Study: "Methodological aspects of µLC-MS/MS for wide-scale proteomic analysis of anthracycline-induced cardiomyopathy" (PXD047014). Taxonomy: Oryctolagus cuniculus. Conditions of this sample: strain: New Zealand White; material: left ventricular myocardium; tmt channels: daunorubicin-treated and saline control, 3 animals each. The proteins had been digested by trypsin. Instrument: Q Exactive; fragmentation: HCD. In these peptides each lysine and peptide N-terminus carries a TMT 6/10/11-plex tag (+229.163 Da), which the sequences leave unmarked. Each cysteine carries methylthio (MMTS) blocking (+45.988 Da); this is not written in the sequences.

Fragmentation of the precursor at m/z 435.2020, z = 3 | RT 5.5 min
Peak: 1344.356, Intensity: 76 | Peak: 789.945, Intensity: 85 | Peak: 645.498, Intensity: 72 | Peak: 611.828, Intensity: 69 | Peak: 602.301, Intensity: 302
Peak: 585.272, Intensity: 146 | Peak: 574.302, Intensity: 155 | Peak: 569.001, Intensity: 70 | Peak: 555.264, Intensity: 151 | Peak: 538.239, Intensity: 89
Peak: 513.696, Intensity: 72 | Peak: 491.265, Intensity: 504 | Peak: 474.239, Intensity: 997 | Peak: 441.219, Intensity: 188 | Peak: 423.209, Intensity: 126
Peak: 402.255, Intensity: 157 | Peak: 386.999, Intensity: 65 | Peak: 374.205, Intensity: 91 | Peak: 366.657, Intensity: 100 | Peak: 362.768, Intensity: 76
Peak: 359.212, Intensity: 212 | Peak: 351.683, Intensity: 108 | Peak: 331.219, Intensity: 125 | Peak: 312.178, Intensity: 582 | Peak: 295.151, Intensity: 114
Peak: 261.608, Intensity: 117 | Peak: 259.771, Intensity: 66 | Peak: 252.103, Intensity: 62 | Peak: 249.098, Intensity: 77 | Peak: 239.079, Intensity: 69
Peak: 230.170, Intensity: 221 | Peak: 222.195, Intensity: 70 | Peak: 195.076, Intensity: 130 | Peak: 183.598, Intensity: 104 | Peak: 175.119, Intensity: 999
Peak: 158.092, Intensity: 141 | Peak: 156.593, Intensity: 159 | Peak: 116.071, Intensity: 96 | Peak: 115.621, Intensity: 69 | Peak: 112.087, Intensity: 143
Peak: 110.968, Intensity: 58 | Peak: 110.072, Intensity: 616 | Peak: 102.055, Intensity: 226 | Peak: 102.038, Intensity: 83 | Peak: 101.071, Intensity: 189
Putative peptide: EDQM[Oxidation]NEHR, 99%
PTMs: oxidation on M4
Error: +1.2 ppm
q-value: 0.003
Neutral mass: 1302.584 Da
Termini: one end was not made by the enzyme
Order not shown by the fragments: none
Fragment assignments: 175.119 y1; 312.178 y2; 156.593 y2++; 441.219 y3; 555.264 y4; 359.212 b1; 474.239 b2; 602.301 b3; 158.092 y1-NH3; 295.151 y2-NH3; 423.209 y3-H2O; 538.239 y4-NH3; 585.272 b3-NH3; 331.219 a1; 574.302 a3; 101.071 imm Q; 102.055 imm E; 110.072 imm H; 112.087 imm R-NH3; 230.170 intact tag